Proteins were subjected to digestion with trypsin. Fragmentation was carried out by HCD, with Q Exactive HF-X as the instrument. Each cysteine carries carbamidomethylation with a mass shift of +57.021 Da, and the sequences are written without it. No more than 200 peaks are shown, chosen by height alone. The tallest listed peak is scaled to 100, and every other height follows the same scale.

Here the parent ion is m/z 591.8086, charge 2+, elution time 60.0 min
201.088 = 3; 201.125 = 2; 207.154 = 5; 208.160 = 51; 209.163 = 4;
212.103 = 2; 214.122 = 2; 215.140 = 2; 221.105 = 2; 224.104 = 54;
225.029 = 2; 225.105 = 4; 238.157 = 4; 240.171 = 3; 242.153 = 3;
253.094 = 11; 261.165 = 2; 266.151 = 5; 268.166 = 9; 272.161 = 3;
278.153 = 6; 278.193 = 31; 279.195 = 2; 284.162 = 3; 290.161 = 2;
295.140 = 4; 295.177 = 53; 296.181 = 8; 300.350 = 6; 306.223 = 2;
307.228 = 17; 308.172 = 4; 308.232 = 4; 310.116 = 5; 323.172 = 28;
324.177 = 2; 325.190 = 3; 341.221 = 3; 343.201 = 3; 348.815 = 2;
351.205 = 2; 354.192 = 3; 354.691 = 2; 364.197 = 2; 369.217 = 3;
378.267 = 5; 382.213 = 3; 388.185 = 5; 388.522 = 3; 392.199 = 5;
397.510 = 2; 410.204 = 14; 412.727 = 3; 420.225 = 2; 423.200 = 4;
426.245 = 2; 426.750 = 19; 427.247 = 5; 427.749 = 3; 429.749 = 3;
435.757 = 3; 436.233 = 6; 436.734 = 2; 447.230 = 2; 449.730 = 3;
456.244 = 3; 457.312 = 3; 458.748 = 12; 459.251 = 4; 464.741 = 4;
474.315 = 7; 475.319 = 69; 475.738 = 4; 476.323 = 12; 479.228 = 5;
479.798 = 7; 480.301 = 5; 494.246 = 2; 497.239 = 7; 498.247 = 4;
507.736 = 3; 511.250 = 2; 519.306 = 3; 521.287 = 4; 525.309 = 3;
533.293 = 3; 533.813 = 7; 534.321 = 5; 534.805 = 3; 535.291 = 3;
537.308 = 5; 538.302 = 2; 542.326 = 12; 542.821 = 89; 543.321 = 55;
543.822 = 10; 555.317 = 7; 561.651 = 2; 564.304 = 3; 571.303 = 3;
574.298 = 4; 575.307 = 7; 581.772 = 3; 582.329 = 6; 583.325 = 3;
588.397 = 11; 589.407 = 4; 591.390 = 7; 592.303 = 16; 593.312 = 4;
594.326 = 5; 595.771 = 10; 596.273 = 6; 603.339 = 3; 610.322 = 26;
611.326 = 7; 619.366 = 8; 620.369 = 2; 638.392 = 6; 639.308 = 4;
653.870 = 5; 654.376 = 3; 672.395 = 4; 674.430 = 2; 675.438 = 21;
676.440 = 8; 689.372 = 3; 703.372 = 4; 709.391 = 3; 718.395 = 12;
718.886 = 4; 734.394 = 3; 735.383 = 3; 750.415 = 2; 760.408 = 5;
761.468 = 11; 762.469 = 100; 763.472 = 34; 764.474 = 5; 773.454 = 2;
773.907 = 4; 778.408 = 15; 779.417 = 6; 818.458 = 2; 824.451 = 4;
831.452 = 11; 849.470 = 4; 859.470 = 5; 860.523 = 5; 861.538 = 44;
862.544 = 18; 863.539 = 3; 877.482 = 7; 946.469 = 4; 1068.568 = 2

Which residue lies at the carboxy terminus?
K = lysine.

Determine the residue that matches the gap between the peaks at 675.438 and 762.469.
The match is serine (S): gap 87.031, residue mass 87.032.

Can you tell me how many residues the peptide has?
12 residues long.

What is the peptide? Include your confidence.
GS(ph)PVSSLPAVGK(+4) (prob. 0.99)

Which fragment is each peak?
208.160 y2
307.228 y3
378.267 y4
475.319 y5
675.438 y7
762.469 y8
861.538 y9
479.798 y10^2+
225.029 b2
224.104 b3-98
323.172 b4-98
410.204 b5-98
497.239 b6-98
610.322 b7-98
778.408 b9-98
877.482 b10-98
542.821 prec-98^2+
201.125 internal SL
266.151 internal PVS-18
268.166 internal PAV
284.162 internal PVS
325.190 internal PAVG
369.217 internal SLPA
209.163 y2 13C
225.105 b3-98 13C
308.232 y3 13C
324.177 b4-98 13C
476.323 y5 13C
480.301 y10^2+ 13C
543.321 prec-98^2+ 13C
543.822 prec-98^2+ 13C2
611.326 b7-98 13C
676.440 y7 13C
763.472 y8 13C
764.474 y8 13C2
779.417 b9-98 13C
862.544 y9 13C

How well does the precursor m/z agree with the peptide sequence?
Expected m/z 591.8070; deviation +2.6 ppm.

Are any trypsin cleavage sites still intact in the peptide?
Missed sites: 0.